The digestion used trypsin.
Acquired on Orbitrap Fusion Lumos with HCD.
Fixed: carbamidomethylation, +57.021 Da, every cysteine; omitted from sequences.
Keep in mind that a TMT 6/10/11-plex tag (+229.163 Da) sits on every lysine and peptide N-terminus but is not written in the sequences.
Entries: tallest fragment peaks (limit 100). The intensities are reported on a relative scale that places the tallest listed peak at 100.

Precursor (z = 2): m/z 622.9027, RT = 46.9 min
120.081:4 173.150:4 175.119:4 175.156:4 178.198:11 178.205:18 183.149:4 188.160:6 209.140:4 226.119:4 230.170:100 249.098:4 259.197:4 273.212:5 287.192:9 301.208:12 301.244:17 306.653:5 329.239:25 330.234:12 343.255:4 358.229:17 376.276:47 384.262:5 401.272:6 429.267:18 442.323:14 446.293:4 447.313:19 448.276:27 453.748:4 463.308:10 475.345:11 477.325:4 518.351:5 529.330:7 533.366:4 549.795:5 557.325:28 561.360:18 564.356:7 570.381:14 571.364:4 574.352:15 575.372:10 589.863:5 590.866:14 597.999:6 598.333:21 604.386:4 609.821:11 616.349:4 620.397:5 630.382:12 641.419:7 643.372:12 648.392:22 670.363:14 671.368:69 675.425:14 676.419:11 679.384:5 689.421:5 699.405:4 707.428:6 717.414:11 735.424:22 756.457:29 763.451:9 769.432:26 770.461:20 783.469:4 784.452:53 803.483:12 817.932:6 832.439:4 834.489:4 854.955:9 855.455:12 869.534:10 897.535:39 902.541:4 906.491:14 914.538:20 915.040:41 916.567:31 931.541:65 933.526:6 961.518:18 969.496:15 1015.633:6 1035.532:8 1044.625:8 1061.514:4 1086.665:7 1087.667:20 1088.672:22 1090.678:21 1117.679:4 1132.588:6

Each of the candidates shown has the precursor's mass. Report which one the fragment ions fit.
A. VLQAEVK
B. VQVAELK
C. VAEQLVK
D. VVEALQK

Result: A, VLQAEVK. Tally of matched b and y ions: 12 for A, 5 for B, 6 for C and 4 for D.

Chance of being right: 99%
Assignments:
| m/z | ion |
|---|---|
| 230.170 | intact tag |
| 301.244 | a1 |
| 329.239 | b1 |
| 376.276 | y1 |
| 442.323 | b2 |
| 475.345 | y2 |
| 570.381 | b3 |
| 604.386 | y3 |
| 641.419 | b4 |
| 675.425 | y4 |
| 770.461 | b5 |
| 803.483 | y5 |
| 869.534 | b6 |
| 916.567 | y6 |